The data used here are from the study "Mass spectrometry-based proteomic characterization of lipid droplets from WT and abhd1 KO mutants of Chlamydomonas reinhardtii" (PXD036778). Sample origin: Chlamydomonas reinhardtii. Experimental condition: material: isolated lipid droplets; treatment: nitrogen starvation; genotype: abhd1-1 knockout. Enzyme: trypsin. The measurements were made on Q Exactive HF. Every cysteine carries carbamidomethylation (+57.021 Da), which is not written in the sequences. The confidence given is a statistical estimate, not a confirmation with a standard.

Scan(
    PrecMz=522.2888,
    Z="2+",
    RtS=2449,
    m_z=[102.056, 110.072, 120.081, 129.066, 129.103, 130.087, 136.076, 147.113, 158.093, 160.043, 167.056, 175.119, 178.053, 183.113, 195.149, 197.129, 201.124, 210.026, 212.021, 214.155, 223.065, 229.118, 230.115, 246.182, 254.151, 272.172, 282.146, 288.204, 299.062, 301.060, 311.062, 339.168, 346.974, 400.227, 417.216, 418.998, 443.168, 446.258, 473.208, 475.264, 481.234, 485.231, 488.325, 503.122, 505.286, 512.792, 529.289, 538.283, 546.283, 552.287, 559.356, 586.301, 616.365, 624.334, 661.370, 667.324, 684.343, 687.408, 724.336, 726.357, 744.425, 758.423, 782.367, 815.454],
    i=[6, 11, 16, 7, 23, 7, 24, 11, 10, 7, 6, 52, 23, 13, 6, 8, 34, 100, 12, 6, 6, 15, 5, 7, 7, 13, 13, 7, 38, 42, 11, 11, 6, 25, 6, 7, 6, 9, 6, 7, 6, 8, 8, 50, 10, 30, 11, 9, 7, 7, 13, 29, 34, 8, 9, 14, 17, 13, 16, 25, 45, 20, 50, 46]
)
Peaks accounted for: y1 +K = 147.113 | y2 +V = 246.182 | y4 +AE = 446.258 | y5 +L = 559.356 | y6 +G = 616.365 | y7 +A = 687.408 | y8 +G = 744.425 | y9 +A = 815.454 | b2 +EV = 229.118 | b6 = 485.231 | y1-H2O = 129.103 | y1-NH3 = 130.087 | b3-H2O = 282.146 | b4-H2O = 339.168 | a1 = 102.056 | a2 = 201.124
ID: EVAGAGLAEVK
Reliability: high
Chemical formula: C45H78N12O16; Mass error: -2.7 ppm; Explained intensity: 27%; Backbone bonds with an ion: 8 of 10; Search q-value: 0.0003; Measured neutral mass: 1042.563 Da